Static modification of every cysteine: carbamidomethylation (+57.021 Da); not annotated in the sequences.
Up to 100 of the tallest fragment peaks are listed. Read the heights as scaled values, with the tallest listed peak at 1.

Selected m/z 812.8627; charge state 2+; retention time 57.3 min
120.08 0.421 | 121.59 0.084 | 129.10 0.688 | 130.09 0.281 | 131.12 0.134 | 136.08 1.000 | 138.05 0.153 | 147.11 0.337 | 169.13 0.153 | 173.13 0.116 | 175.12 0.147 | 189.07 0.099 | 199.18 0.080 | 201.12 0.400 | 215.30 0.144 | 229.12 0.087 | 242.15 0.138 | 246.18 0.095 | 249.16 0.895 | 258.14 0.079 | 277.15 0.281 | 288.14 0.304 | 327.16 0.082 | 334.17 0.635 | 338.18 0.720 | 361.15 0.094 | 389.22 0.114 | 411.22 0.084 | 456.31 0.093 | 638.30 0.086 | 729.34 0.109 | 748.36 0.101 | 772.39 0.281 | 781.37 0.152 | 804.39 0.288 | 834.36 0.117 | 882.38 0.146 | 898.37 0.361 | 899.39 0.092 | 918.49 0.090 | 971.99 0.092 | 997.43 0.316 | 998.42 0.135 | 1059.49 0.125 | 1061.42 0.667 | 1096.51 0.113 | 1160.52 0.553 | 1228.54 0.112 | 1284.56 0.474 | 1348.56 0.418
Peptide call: YIGMVYSGM(ox)GPDYR
Probability correct: 99%
Modifications: oxidation on M9 | Molecular formula: C72H105N17O22S2 | Precursor mass error: +2.9 ppm | Matched intensity: 54% | Protein: Proteasome subunit alpha type (100115262, A0A7M7G9N9) | Protein's organism: Nasonia vitripennis
Interpreted peaks:
136.08 immonium Y
249.16 a2
338.18 y2
1061.42 y9
334.17 b3
1160.52 y10
1284.56 y12-CH4SO
1348.56 y12
898.37 y8
997.43 y9-CH4SO
288.14 internal GMV
277.15 b2
175.12 y1
189.07 internal GM

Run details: Species: Nasonia vitripennis. Peptides were generated by digestion with trypsin. The instrument used was Q Exactive HF.